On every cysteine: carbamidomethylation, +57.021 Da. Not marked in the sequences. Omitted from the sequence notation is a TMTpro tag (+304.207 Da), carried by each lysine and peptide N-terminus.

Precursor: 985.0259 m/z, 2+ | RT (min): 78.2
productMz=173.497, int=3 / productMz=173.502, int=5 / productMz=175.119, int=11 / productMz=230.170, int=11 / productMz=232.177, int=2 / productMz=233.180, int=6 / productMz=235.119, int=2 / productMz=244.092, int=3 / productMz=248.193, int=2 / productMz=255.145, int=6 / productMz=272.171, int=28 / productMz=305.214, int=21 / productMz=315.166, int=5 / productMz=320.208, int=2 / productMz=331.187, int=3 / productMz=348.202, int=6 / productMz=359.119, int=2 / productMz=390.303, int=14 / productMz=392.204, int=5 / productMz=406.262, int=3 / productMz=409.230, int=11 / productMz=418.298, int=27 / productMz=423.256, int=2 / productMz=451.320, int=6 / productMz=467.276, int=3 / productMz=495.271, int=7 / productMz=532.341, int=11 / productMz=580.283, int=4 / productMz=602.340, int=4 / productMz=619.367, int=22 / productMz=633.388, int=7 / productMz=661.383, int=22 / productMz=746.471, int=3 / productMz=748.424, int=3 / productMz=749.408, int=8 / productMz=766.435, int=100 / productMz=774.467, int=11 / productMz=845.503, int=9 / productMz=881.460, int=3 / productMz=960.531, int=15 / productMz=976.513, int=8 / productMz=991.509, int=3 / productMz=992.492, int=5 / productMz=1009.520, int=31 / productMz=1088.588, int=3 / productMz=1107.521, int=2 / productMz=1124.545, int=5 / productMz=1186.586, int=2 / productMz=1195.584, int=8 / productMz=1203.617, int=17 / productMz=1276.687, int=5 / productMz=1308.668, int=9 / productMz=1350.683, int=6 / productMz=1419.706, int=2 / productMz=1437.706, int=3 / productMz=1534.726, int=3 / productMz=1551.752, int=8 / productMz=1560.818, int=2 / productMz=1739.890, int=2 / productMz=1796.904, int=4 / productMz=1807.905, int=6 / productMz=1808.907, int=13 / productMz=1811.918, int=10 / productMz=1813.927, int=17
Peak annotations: 175.119 is y1 | 235.119 is internal-HP | 244.092 is internal-NE | 255.145 is y2-NH3 | 272.171 is y2 | 305.214 is intact tag | 348.202 is internal-PLH | 359.119 is internal-DQD | 390.303 is a1 | 392.204 is y3-NH3 | 409.230 is y3 | 418.298 is b1 | 495.271 is internal-FPLH | 532.341 is b2 | 602.340 is y5-NH3 | 619.367 is y5 | 633.388 is a3 | 661.383 is b3 | 746.471 is a4 | 749.408 is y6-NH3 | 766.435 is y6 | 774.467 is b4 | 845.503 is b5 | 881.460 is y7 | 960.531 is b6 | 976.513 is parent-NH3(2+) | 991.509 is y8-H2O | 992.492 is y8-NH3 | 1009.520 is y8 | 1088.588 is b7 | 1107.521 is y9-NH3 | 1124.545 is y9 | 1186.586 is b8-NH3 | 1195.584 is y10 | 1203.617 is b8 | 1308.668 is y11 | 1350.683 is b9 | 1419.706 is y12-H2O | 1437.706 is y12 | 1534.726 is y13-NH3 | 1551.752 is y13 | 1560.818 is b11
Best candidate: LNELADQDFPLHPR
How sure: 0.99
PTMs: only the fixed ones | Chemical formula: C82[13C]7H138N22[15N]2O26 | Calculated mass: 1968.0390 Da | Error: -0.9 ppm | Explained intensity: 80% | Cleavages seen: 12 of 13 | Species: Rattus norvegicus | Stretches of unproven order: P10-L11

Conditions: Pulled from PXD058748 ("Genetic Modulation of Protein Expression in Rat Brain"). This sample is of Rattus norvegicus origin. Digestion enzyme: trypsin. Fragment spectra were generated by HCD and measured on Orbitrap Fusion.